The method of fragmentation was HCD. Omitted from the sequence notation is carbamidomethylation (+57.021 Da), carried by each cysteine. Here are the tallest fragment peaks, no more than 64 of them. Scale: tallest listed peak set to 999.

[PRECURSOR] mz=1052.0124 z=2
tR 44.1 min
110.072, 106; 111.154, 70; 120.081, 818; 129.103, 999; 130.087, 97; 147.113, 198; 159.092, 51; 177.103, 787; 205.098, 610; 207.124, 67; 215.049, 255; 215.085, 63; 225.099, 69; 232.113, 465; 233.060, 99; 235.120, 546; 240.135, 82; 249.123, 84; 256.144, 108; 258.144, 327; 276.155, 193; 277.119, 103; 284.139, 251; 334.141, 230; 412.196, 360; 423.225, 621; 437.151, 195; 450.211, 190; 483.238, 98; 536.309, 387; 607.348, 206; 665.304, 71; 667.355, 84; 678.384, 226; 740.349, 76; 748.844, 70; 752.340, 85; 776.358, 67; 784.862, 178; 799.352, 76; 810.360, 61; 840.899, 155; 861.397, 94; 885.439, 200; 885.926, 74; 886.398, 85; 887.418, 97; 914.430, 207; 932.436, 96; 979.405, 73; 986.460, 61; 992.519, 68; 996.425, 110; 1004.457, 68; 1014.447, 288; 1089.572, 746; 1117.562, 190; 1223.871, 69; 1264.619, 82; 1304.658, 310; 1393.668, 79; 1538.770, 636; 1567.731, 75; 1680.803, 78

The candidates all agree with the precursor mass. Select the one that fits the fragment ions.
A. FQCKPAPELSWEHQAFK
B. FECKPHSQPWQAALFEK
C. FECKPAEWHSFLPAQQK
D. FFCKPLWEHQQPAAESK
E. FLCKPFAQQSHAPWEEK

B: FECKPHSQPWQAALFEK. The b and y ion matches total 2 for A, 20 for B, 4 for C, 1 for D and 4 for E.

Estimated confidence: 0.99
Marked peaks: {"110.072": "imm. H", "120.081": "imm. F", "129.103": "y1-H2O", "130.087": "y1-NH3", "147.113": "y1", "159.092": "imm. W", "207.124": "int. PH-CO", "225.099": "int. HS", "235.120": "int. PH", "249.123": "a2", "256.144": "int. PW-CO", "258.144": "y2-H2O", "276.155": "y2", "277.119": "b2", "284.139": "int. PW", "412.196": "int. QPW", "423.225": "y3", "437.151": "b3", "450.211": "int. PHSQ", "483.238": "int. PWQA", "536.309": "y4", "607.348": "y5", "667.355": "int. PWQAAL", "678.384": "y6", "748.844": "b12++", "799.352": "b6", "840.899": "b14++", "886.398": "b7", "914.430": "b15++", "986.460": "a8", "992.519": "y8", "996.425": "b8-H2O", "1014.447": "b8", "1089.572": "y9", "1304.658": "y11", "1538.770": "y13", "1567.731": "b13", "1680.803": "b14"}